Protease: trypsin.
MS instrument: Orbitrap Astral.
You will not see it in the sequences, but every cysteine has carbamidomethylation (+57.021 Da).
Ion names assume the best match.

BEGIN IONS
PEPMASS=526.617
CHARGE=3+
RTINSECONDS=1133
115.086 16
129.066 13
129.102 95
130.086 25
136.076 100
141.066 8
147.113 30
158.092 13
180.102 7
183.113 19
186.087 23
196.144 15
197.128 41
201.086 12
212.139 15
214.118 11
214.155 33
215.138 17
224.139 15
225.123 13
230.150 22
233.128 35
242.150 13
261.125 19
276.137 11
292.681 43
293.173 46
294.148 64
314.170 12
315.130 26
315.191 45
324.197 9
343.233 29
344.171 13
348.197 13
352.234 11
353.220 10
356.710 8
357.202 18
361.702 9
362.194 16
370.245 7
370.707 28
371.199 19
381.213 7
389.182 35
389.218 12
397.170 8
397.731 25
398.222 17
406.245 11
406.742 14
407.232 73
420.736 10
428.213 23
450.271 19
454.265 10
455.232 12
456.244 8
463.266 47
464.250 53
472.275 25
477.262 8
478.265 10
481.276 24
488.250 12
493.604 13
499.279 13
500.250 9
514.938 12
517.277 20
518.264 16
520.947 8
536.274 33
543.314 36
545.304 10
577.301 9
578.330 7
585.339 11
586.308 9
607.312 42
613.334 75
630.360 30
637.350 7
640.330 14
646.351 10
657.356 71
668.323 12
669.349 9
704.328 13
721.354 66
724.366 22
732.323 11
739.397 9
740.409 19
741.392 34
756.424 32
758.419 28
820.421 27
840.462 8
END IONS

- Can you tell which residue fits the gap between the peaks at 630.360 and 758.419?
  The gap comes to 128.059. The residue that fits is glutamine (Q), residue mass 128.059.

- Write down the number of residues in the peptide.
  13 residues.

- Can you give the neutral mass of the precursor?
  (m/z − 1.00728) × 3 = 1576.829 Da.

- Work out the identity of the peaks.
  136.076 = imm. Y; 129.102 = y1-18; 613.334 = b5-17; 407.232 = y3; 657.356 = y6-64; 721.354 = y6; 294.148 = y2; 607.312 = y5; 543.314 = y5-64; 389.182 = int PYQ; 741.392 = b6-17; 214.155 = a2; 536.274 = y4; 756.424 = y7-64; 147.113 = y1; 630.360 = b5; 343.233 = y3-64; 370.707 = b6-18^2; 758.419 = b6; 820.421 = y7; 315.130 = int NAE; 472.275 = y4-64; 130.086 = y1-17; 428.213 = int NAEL; 230.150 = y2-64; 517.277 = int KPYQ; 740.409 = b6-18; 450.271 = b4-17; 371.199 = b6-17^2; 518.264 = y4-18; 224.139 = b2-18; 225.123 = b2-17; 242.150 = b2; 704.328 = y6-17; 389.218 = y3-18; 488.250 = int PYQV; 314.170 = int AEL; 276.137 = y2-18; 352.234 = b3-18; 353.220 = b3-17; 420.736 = b7-17^2; 586.308 = b10^2; 577.301 = b10-18^2; 477.262 = b8-18^2; 840.462 = b7-17; 370.245 = b3

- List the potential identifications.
  QLKPYQVNAELM[+15.9949]K
P(correct): 99%
Also possible: none found

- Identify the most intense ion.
  m/z 136.076 is assigned as imm. Y, that is, the immonium ion of tyrosine.

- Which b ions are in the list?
  b2, b3, b5, b6 and b10.